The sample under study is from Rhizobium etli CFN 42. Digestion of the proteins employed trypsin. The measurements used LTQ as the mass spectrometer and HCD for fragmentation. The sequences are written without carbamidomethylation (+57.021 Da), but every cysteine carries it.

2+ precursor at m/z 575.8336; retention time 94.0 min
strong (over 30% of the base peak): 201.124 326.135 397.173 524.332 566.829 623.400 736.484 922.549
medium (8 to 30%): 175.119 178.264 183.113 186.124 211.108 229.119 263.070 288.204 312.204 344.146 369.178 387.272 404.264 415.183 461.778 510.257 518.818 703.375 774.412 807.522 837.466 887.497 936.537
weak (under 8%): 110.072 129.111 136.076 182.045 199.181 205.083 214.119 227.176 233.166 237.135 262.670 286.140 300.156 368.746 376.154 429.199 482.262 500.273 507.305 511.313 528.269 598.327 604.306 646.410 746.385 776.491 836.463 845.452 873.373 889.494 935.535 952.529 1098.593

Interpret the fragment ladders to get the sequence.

The 2+ precursor ion, m/z 575.8336, has neutral mass 1149.653 Da.

The y series goes from the C-terminus, and its starting value is water plus a proton (19.018):
y1 175.119: +156.101 = R
y2 288.204: +113.085 = L/I
y3 387.272: +99.068 = V
y4 524.332: +137.060 = H
y5 623.400: +99.068 = V
y6 736.484: +113.084 = L/I
y7 807.522: +71.038 = A
y8 922.549: +115.027 = D
The last y ion falls 228.11 short of MH+, which corresponds to possibly D + L/I, or E + V, or M + P

From the N-terminus, the b series, with one proton (1.007) as its origin:
b2 229.119: +228.112 = possibly D + L/I, or E + V, or M + P
b3 344.146: +115.027 = D
b4 415.183: +71.037 = A
b5 528.269: +113.086 = L/I

What the steps support is {228.112}DALVHVLR; they leave the rest open. I and L are not distinguished.

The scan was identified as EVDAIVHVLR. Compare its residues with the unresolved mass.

- EV: calculated 228.111, observed 228.112
Calculated mass 1149.651 Da; observed 1149.653 Da.

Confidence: confident, 99%
Peak assignments: 922.55 -> y8, 623.40 -> y5, 524.33 -> y4, 201.12 -> a2, 736.48 -> y6, 397.17 -> b4-18, 566.83 -> precursor-18^2, 326.14 -> b3-18, 807.52 -> y7, 175.12 -> y1, 415.18 -> b4, 387.27 -> y3, 461.78 -> y8^2, 211.11 -> b2-18, 288.20 -> y2, 404.26 -> y7^2, 344.15 -> b3, 229.12 -> b2, 312.20 -> y5^2, 510.26 -> b5-18, 528.27 -> b5, 300.16 -> internal DAI, 511.31 -> y9^2, 368.75 -> y6^2, 746.39 -> b7-18, 110.07 -> imm H, 507.31 -> y4-17, 500.27 -> a5, 237.14 -> internal VH, 286.14 -> internal VDA, 845.45 -> b8-18